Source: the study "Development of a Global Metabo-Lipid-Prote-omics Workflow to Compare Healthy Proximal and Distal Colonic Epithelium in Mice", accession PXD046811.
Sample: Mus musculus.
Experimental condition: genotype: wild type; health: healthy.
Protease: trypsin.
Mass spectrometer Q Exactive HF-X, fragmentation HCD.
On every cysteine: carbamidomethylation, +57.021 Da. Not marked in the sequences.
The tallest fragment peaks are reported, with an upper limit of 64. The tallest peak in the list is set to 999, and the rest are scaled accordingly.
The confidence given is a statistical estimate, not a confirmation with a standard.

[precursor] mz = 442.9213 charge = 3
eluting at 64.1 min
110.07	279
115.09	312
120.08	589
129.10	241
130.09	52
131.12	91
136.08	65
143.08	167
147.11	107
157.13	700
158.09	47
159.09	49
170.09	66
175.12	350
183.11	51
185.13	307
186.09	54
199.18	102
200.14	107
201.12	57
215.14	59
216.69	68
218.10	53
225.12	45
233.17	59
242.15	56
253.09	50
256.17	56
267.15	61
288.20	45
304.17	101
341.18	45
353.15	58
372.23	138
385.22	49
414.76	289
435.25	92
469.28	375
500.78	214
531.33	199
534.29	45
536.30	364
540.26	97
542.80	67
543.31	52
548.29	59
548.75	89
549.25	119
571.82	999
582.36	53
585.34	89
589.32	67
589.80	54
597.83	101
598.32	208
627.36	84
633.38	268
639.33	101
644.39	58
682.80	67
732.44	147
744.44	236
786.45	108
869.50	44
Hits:
1) ALAAGDAIAEIRR (prob. 99%)
PTMs: none; Chemical formula: C56H99N19O18; Cleavages seen: 5 of 12; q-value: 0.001; Protein match: Dual specificity protein phosphatase 23 (Dusp23, Q6NT99); Location: 115-127; Species: Mus musculus; Neutral mass: 1325.742 Da; Order taken from the database: A1-L2, G5-D6, A7-R12
Labelled peaks: {"y1": 175.12, "y7++": 414.76, "y9++": 500.78, "y10++": 536.30, "y11++": 571.82, "b2": 185.13, "b3": 256.17, "y1-NH3": 158.09, "y5-NH3": 627.36, "a2": 157.13}